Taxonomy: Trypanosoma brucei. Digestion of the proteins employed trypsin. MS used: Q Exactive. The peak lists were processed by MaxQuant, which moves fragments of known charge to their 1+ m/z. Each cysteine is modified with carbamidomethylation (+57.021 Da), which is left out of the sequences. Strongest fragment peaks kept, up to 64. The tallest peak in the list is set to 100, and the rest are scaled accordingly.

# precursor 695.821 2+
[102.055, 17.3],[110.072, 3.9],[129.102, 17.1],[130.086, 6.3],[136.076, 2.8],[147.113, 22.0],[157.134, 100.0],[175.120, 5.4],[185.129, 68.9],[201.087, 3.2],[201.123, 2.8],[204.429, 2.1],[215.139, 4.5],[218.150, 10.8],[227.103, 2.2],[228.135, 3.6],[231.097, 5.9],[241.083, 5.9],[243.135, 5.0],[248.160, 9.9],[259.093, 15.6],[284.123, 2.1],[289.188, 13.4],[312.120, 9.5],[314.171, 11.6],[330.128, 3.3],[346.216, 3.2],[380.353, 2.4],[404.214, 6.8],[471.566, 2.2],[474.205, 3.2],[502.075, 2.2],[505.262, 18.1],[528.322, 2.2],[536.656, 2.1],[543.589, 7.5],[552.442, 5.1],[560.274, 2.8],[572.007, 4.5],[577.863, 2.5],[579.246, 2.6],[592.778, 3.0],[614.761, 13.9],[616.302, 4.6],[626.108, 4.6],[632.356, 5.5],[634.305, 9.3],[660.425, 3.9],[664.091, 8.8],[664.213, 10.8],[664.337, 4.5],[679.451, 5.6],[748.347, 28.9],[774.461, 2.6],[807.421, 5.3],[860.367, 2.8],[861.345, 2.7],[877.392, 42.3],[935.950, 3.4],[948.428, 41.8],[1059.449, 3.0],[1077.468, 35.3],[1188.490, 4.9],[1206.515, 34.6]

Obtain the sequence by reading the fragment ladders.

With m/z 695.821 and charge 2+, the precursor has a neutral mass of 1389.627 Da.

y fragments, read from the C-terminus, starting with one water and one proton (19.018):
y1 147.113: +128.095 = K
y2 218.150: +71.037 = A
y3 289.188: +71.038 = A
y4 404.214: +115.026 = D
y5 505.262: +101.048 = T
y6 634.305: +129.043 = E
y7 748.347: +114.042 = N
y8 877.392: +129.045 = E
y9 948.428: +71.036 = A
y10 1077.468: +129.040 = E
y11 1206.515: +129.047 = E
From the last y ion to the intact peptide (MH+): 184.12 = perhaps A + L/I (order unknown)

b series, reading in from the N-terminus, initial value a proton (1.007):
b2 185.129: +184.122 = perhaps A + L/I (order unknown)
b3 314.171: +129.042 = E

Result: {184.122}EEAENETDAAK, incomplete where a mass is shown.

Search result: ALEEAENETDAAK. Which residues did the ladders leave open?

184.122 Da is AL, whose residues add up to 184.121.
Its calculated mass is 1389.626 Da, and the precursor gives 1389.627.

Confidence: confident
Ion assignments:
mz,ion
102.055,immonium E
129.102,y1-H2O
130.086,y1-NH3
147.113,y1
157.134,a2
185.129,b2
201.087,int(EA)
201.123,y2-NH3
215.139,int(LE-CO)
218.150,y2
231.097,int(ET)
241.083,int(EE-H2O)
243.135,int(LE)
259.093,int(EE)
289.188,y3
312.120,int(EEA-H2O)
314.171,b3
330.128,int(EEA)
404.214,y4
505.262,y5
634.305,y6
748.347,y7
860.367,y8-NH3
877.392,y8
948.428,y9
1059.449,y10-H2O
1077.468,y10
1206.515,y11